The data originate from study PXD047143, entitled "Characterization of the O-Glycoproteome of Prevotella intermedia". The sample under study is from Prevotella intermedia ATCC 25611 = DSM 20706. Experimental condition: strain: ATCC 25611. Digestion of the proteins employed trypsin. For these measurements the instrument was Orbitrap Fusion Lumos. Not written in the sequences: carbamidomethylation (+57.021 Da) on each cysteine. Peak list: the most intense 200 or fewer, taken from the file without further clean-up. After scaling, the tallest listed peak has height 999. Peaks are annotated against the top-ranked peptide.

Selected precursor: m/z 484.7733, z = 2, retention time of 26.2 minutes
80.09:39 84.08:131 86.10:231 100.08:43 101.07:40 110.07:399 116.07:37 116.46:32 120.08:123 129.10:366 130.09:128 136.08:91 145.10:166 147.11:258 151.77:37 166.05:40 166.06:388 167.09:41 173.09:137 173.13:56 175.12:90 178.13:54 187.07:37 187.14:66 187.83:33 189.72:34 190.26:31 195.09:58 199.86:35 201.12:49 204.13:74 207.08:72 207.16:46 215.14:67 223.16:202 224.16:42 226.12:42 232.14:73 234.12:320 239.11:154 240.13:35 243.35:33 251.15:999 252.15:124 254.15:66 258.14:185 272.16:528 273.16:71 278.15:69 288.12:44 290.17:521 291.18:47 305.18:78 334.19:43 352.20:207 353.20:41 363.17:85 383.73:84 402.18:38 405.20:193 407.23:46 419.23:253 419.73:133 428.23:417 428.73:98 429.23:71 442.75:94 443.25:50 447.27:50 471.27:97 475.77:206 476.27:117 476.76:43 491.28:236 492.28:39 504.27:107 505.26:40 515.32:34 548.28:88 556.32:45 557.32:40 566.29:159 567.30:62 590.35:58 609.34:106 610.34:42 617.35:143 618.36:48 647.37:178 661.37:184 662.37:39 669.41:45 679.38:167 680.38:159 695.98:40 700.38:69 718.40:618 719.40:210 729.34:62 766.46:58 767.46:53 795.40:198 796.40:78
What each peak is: 147.11 = y1 +K | 290.17 = y2 +E[Methyl] | 405.20 = y3 +D | 504.27 = y4 +V | 617.35 = y5 +L | 718.40 = y6 +T | 428.23 = y7 2+ +H | 251.15 = b2 +LH | 352.20 = b3 +T | 679.38 = b6 +LVD | 129.10 = y1-H2O | 130.09 = y1-NH3 | 272.16 = y2-H2O | 700.38 = y6-H2O | 419.23 = y7-H2O 2+ | 334.19 = b3-H2O | 447.27 = b4-H2O | 661.37 = b6-H2O | 223.16 = a2 | 475.77 = p-H2O 2+ | 187.14 = TL-CO internal | 215.14 = TL internal | 239.11 = HT internal | 429.23 = TLVD internal | 84.08 = imm. K-NH3 | 86.10 = imm. L/I | 110.07 = imm. H | 224.16 = a2 M+1 | 252.15 = b2 M+1 | 273.16 = y2-H2O M+1 | 291.18 = y2 M+1 | 353.20 = b3 M+1 | 419.73 = y7-H2O 2+ M+1 | 428.73 = y7 2+ M+1 | 476.27 = p-H2O 2+ M+1 | 662.37 = b6-H2O M+1 | 719.40 = y6 M+1
Suggested sequence: LHTLVDE[Methyl]K, probability 0.90
Modified residues: methylation on E7
Molecular formula: C43H73N11O14
Error: -1.9 ppm
Residues the ladder does not order: none